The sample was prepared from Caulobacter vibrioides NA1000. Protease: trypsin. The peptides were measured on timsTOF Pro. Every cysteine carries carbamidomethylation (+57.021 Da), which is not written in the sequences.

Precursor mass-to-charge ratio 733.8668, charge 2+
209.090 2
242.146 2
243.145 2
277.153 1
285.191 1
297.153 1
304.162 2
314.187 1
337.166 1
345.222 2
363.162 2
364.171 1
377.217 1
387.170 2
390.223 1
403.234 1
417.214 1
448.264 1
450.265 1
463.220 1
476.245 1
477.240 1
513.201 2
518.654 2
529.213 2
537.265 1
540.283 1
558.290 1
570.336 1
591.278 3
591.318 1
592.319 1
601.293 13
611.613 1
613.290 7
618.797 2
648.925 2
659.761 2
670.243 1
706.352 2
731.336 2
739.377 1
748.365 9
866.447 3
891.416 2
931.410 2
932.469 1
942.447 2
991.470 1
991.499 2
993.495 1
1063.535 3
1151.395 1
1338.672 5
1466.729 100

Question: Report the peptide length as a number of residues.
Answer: 13 amino acid residues.

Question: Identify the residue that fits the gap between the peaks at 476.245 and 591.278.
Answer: The separation is 115.033, consistent with aspartate (D) at residue mass 115.027.

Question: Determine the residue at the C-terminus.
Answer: R, arginine.

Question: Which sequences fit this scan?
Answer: GALYADKFPAEER - firm, 99%

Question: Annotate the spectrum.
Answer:
m/z 304.162: y2
m/z 601.293: y5
m/z 748.365: y6
m/z 991.470: y8
m/z 613.290: y10 2+
m/z 1338.672: y11
m/z 242.146: b3
m/z 476.245: b5
m/z 591.278: b6
m/z 866.447: b8
m/z 731.336: y6-NH3
m/z 1466.729: precursor
m/z 463.220: internal LYAD

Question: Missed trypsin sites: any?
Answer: The enzyme failed to cut after K7, giving a count of 1.

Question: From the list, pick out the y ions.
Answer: y2, y5, y6, y8, y10 and y11.

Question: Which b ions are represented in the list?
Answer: b3, b5, b6 and b8.

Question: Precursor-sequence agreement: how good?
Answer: The theoretical value, m/z 733.8673, yields a relative error of -0.7 ppm.